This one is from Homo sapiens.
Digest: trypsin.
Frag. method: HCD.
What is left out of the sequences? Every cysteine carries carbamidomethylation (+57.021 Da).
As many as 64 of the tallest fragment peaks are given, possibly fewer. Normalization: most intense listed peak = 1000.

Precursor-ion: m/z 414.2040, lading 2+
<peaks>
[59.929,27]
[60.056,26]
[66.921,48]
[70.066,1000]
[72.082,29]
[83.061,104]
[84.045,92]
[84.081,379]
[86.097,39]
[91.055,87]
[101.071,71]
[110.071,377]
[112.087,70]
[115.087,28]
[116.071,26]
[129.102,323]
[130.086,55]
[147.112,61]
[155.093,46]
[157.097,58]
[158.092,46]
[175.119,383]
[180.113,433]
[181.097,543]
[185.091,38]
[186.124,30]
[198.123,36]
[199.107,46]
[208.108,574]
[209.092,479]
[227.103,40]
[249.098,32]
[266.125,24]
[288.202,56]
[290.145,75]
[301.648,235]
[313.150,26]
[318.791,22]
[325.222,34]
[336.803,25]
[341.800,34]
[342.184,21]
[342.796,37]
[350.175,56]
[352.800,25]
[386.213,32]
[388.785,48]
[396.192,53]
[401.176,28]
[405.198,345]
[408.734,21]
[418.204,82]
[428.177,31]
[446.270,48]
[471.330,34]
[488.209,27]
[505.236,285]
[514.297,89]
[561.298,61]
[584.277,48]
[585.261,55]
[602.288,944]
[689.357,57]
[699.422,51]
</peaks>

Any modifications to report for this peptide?
None to report.

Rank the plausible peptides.
QPPSQDR (prob. 99%)

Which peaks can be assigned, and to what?
70.066 imm P, 84.045 imm Q-NH3, 101.071 a1+, 112.087 imm R-NH3, 157.097 int(PS-CO), 158.092 y1-NH3+, 175.119 y1+, 185.091 int(PS), 198.123 a2+, 208.108 b2-H2O+, 209.092 b2-NH3+, 290.145 y2+, 301.648 y5++, 313.150 int(PSQ), 350.175 y6++, 401.176 y3-NH3+, 405.198 prec-H2O++, 418.204 y3+, 428.177 int(PSQD), 488.209 y4-NH3+, 505.236 y4+, 584.277 y5-H2O+, 585.261 y5-NH3+, 602.288 y5+

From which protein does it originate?
CUGBP Elav-like family member 4 (CELF4, Q9BZC1), residues 146 to 152.

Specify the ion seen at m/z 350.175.
m/z 350.175 is labelled y6++, which refers to the last 6 residues (PPSQDR), charge 2+.

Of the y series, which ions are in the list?
y1, y2, y3, y4, y5 and y6.